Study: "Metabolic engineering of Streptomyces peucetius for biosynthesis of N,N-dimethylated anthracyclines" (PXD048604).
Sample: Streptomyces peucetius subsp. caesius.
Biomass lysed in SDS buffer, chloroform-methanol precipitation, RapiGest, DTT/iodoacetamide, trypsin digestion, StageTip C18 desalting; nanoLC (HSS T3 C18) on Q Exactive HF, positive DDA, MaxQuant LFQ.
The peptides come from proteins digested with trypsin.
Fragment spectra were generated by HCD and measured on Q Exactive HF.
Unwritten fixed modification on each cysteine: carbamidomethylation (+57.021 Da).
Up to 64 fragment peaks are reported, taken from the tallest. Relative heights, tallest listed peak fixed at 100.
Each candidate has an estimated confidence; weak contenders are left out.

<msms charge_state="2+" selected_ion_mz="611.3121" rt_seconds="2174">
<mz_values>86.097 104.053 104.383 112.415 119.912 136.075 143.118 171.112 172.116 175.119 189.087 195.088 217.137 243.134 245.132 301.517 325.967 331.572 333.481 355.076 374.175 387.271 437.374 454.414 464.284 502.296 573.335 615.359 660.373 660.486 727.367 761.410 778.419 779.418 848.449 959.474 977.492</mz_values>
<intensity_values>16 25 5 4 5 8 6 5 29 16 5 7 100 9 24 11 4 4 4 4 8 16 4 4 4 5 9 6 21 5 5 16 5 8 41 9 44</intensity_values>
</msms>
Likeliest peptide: MLESTSADVLR
Confidence in the match: secure
Matched intensity: 73%
Bonds covered: 8 of 10
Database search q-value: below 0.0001
Residues whose order the peaks leave open: M1-L2, V9-L10
Explained peaks:
ion	m/z
y1 +R	175.119
y3 +VL	387.271
y4 +D	502.296
y5 +A	573.335
y6 +S	660.373
y7 +T	761.410
y8 +S	848.449
y9 +E	977.492
b2 +ML	245.132
b3 +E	374.175
y9-H2O	959.474
a2	217.137
internal ST	189.087
internal LE	243.134
L/I immonium	86.097
M immonium	104.053